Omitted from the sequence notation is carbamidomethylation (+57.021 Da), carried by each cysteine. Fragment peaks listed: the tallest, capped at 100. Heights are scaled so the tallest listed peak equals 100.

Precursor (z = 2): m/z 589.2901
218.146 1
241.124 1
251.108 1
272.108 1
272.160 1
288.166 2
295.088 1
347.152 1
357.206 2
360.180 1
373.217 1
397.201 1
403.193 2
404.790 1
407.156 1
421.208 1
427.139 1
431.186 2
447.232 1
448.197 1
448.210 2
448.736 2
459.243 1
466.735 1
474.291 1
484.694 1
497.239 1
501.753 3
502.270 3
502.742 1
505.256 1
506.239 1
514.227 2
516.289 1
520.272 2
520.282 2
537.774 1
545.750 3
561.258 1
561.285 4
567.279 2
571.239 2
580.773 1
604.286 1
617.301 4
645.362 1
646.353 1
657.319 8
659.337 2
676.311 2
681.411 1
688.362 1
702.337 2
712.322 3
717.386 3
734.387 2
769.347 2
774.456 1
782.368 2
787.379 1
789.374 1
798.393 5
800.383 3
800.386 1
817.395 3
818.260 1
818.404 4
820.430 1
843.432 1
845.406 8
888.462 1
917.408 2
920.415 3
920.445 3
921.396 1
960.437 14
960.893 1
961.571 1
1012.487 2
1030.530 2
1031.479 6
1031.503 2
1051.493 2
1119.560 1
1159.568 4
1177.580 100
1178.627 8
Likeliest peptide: TRPFDIDDAK (confidence 99%)
Molecular formula: C51H80N14O18; Monoisotopic mass: 1176.5775 Da; Error: -10.1 ppm; Bonds covered: 7 of 9; Source protein: TonB-dependent receptor (CC_3013, Q9A430); Observed mass: 1176.566 Da
Ion assignments: 218.146 [y2], 241.124 [b2-NH3], 403.193 [y7-H2O(2+)], 431.186 [y4-NH3], 448.210 [y4], 502.270 [b4], 561.285 [y5], 580.773 [precursor-NH3(2+)], 617.301 [b5], 676.311 [y6], 845.406 [b7], 920.445 [y8], 960.437 [b8], 1031.479 [b9], 1177.580 [precursor]

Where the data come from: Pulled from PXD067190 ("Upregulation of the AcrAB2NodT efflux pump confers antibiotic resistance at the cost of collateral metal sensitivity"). Species sampled: Caulobacter vibrioides. Recorded for this sample: material: whole cells (total protein fraction). Proteolytic enzyme: trypsin. Spectra from timsTOF Pro.